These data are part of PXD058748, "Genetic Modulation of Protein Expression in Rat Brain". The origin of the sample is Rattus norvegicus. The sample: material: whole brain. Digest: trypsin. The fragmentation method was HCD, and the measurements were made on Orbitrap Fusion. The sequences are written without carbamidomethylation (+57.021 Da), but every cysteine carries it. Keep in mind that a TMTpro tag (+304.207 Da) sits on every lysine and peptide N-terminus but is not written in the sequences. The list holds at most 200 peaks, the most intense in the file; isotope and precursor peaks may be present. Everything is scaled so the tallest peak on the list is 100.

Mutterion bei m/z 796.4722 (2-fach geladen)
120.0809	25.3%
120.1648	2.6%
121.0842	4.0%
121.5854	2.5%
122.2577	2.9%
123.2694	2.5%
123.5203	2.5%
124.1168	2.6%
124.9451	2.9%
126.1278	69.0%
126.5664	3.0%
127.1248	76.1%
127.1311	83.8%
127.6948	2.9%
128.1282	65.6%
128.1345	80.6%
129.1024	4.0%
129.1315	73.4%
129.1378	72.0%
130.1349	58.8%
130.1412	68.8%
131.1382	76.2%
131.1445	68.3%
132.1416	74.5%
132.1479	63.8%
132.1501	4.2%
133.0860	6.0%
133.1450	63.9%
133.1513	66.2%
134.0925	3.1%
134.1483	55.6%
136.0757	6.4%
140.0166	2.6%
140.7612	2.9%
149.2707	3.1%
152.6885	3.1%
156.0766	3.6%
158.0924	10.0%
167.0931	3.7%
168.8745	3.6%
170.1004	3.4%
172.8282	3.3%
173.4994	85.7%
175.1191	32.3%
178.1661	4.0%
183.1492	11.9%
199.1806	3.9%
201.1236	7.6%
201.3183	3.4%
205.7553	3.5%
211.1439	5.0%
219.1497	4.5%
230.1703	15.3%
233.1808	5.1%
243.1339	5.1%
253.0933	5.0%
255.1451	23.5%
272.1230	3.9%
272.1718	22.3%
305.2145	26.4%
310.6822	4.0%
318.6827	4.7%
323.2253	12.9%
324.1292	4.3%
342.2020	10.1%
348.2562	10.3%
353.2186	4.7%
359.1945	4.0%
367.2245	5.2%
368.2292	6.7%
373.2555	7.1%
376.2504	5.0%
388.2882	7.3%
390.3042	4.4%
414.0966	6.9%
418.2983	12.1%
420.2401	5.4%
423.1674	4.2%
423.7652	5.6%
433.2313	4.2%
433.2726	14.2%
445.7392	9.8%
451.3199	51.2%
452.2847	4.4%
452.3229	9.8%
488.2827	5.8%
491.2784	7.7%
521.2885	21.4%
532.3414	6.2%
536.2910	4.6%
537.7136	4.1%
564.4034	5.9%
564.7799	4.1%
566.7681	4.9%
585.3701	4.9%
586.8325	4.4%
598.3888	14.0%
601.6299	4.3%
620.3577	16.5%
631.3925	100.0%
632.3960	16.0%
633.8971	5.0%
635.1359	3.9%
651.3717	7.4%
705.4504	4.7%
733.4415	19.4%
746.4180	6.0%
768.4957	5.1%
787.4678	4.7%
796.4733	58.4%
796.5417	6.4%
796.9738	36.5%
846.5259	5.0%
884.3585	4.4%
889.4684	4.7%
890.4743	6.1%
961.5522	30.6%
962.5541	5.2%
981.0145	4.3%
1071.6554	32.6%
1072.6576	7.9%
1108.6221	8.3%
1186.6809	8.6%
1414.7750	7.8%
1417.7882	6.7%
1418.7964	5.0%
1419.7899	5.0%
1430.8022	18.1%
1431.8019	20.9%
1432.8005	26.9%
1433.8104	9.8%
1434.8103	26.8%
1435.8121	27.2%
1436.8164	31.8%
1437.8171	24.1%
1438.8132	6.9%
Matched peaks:
ion	m/z
y1+	175.12
y2+	272.17
y5+	631.39
y6+	746.42
y9+	1071.66
y10+	1186.68
b2+	521.29
b3+	620.36
b4+	733.44
b5+	846.53
b6+	961.55
b7+	1108.62
y1-NH3+	158.09
y2-NH3+	255.15
y3-NH3+	368.23
a4+	705.45
p-H2O++	787.47
p++	796.47
int. ILD	342.20
Imm-F	120.08
cleaved tag	305.21
tag reporter	126.13
tag reporter	127.12
tag reporter	127.13
tag reporter	128.13
tag reporter	128.13
tag reporter	129.13
tag reporter	129.14
tag reporter	130.13
tag reporter	130.14
tag reporter	131.14
tag reporter	131.14
tag reporter	132.14
tag reporter	132.15
tag reporter	132.15
tag reporter	133.15
tag reporter	133.15
tag reporter	134.15
Imm-F M+1	121.08
y5+ M+1	632.40
p++ M+1	796.97
b6+ M+1	962.55
y9+ M+1	1072.66
Proposed sequence: TDVILDFVLPR
Certainty: 0.99
Precursor mass error: -0.5 ppm
Share of listed intensity explained: 68%
Bonds covered: 9 of 10
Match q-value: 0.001
Observed mass: 1590.930 Da
Order taken from the database: V8-L9